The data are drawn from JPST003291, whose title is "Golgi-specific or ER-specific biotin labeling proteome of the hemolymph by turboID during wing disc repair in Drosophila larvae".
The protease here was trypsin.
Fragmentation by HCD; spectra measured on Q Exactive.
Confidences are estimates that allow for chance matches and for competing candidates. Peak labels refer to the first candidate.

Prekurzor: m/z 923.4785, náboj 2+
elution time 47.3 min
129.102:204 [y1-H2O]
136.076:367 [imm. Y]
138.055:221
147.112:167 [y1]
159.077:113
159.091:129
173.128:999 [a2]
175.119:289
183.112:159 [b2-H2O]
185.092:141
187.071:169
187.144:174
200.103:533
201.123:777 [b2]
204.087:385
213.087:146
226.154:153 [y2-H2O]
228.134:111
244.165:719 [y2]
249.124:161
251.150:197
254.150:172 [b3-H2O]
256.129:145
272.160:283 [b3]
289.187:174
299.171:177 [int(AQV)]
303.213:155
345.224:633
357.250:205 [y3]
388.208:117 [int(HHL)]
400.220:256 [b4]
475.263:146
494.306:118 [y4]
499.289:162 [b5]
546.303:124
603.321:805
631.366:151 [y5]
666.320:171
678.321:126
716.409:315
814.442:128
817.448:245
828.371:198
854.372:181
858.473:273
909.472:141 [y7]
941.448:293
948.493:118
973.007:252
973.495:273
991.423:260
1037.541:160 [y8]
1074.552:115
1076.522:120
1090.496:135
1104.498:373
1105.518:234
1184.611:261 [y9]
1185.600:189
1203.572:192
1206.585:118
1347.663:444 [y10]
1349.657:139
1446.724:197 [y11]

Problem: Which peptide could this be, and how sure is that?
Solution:
1. SIAQVYFQFMHHLPK 99%